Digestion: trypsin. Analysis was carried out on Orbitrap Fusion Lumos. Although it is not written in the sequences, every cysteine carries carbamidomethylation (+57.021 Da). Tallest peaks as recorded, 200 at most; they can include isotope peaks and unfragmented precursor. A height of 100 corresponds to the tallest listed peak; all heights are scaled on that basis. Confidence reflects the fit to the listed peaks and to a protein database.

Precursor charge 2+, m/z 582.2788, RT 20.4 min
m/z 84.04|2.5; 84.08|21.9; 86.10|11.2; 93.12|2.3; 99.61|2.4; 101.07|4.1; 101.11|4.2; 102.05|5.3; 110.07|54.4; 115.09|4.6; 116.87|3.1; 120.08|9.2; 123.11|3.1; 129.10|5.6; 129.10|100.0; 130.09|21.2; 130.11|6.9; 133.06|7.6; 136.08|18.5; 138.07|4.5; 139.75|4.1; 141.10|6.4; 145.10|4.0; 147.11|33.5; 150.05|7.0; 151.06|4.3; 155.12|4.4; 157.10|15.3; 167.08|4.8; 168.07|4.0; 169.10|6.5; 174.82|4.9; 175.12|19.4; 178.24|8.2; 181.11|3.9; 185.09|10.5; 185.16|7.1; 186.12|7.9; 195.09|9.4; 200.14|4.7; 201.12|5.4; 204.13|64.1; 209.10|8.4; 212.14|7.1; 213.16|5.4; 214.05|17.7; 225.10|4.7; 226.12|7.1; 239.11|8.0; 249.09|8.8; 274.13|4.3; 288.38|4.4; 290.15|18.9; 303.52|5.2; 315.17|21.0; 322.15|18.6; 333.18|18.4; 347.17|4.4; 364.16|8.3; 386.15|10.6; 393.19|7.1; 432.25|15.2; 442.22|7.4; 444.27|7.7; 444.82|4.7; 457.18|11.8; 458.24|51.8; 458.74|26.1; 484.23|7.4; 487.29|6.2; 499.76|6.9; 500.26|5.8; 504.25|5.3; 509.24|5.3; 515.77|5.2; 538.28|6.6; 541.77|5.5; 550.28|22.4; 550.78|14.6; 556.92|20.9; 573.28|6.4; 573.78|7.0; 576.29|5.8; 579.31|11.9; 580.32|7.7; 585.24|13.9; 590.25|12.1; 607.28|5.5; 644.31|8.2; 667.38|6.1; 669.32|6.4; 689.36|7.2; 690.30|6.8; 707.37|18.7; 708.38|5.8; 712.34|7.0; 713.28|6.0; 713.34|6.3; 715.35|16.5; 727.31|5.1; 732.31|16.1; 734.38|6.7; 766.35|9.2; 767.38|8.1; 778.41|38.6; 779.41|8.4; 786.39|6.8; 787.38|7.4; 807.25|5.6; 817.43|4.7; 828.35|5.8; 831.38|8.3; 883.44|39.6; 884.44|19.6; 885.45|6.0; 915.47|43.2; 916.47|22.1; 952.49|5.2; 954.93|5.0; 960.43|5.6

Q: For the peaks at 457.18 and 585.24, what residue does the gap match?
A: The interval measures 128.06 and matches glutamine (Q), residue mass 128.06.

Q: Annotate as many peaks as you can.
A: 147.11 [y1], 204.13 [y2], 333.18 [y3], 432.25 [y4], 579.31 [y5], 707.37 [y6], 778.41 [y7], 915.47 [y8], 458.24 [y8^2], 249.09 [b2], 386.15 [b3], 457.18 [b4], 585.24 [b5], 732.31 [b6], 831.38 [b7], 960.43 [b8], 129.10 [y1-H2O], 130.09 [y1-NH3], 186.12 [y2-H2O], 315.17 [y3-H2O], 689.36 [y6-H2O], 185.09 [b2-CH4SO], 322.15 [b3-CH4SO], 393.19 [b4-CH4SO], 767.38 [b7-CH4SO], 550.28 [prec-CH4SO^2], 181.11 [internal HA-CO], 209.10 [internal HA], 347.17 [internal AQF], 484.23 [internal HAQF], 504.25 [internal QFVE], 84.04 [immonium E-H2O], 84.08 [immonium K-NH3], 101.07 [immonium Q], 101.11 [immonium K], 102.05 [immonium E], 110.07 [immonium H], 120.08 [immonium F], 130.11 [y1-H2O iso1], 458.74 [y8^2 iso1], 550.78 [prec-CH4SO^2 iso1], 580.32 [y5 iso1], 708.38 [y6 iso1], 779.41 [y7 iso1], 916.47 [y8 iso1]

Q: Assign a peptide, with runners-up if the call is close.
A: {"TM[Oxidation]HAQFVEGK": "99%"}

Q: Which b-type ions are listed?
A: b2, b3, b4, b5, b6, b7 and b8.

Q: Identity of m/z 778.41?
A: m/z 778.41 is y7: the last 7 residues (AQFVEGK), charge 1+.

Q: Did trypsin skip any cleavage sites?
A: Missed cleavages: none.